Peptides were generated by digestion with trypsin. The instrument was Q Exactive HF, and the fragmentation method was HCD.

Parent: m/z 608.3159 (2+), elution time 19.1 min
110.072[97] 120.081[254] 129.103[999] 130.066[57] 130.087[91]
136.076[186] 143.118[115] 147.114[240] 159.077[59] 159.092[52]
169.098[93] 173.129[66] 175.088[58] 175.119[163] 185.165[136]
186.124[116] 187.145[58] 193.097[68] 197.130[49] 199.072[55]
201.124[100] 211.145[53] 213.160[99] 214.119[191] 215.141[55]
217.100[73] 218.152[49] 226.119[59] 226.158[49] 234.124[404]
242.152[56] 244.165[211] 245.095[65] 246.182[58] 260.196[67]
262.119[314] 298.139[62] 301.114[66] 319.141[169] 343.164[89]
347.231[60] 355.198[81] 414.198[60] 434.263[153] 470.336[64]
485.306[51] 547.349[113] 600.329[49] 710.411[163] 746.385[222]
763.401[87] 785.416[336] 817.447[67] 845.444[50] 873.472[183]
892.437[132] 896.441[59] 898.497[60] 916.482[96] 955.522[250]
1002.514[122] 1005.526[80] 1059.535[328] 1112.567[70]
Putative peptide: (+57.02)-VGEYYLSTVK
Certainty: 0.85
Alternative assignments: something unlisted, 0.15
Elemental formula: C56H86N12O18
Monoisotopic mass: 1214.6183 Da
Error: -0.9 ppm
Explained intensity: 38%
Backbone bonds with an ion: 9 of 9
Measured neutral mass: 1214.617 Da
Labelled peaks: 129.10 a1+ | 1059.54 y9+ | 147.11 y1+ | 214.12 b2+ | 136.08 imm Y | 873.47 y7+ | 710.41 y6+ | 434.26 y4+ | 1002.51 y8+ | 186.12 a2+ | 547.35 y5+ | 130.09 y1-NH3+ | 343.16 b3+ | 347.23 y3+ | 246.18 y2+